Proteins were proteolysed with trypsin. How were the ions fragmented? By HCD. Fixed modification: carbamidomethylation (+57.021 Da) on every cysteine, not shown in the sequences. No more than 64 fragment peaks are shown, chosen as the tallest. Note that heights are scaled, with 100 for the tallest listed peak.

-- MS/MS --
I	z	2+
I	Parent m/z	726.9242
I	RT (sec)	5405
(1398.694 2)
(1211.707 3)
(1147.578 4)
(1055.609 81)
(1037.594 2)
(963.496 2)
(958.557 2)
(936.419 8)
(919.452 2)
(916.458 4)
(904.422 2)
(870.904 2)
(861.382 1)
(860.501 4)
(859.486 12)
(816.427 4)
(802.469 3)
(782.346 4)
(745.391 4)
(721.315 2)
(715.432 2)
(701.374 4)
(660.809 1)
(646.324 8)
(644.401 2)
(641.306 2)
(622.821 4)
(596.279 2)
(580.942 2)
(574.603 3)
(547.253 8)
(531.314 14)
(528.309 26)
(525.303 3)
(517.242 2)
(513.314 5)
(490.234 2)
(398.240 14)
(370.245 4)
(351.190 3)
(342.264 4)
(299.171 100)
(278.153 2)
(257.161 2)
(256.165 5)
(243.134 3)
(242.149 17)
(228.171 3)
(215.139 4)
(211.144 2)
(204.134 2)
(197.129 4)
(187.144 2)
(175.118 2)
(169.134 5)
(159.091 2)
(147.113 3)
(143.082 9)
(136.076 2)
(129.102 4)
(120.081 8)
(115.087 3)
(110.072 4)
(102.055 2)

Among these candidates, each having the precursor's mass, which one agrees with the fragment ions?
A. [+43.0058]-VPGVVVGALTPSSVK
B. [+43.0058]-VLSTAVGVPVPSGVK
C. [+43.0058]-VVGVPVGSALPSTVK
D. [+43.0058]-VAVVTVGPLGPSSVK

(C)
Matched b and y fragment ions: 5 for A, 3 for B, 14 for C and 2 for D.

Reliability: confident, 99%
Annotated peaks:
y1 147.113
y5 531.314
y6 644.401
y7 715.432
y8 802.469
y9 859.486
y10 958.557
y11 1055.609
y11^2 528.309
y13 1211.707
b1 143.082
b2 242.149
b3 299.171
b4 398.240
y1-H2O 129.102
y2-H2O 228.171
y11-H2O 1037.594
a1 115.087
a4 370.245
internal-VP-CO 169.134
internal-VP 197.129
internal-LP 211.144
internal-VGV 256.165
internal-PVGSAL 525.303
Likely co-fragmented peptide: IETDHWPGPPSFAVVGPDMK, charge 3, m/z 727.35; its peaks: b2 243.134, y2 278.153, y4 490.234, y5 547.253, y6 646.324, y7 745.391, b6 782.346, y8 816.427, b8 936.419, y9 963.496, y11 1147.578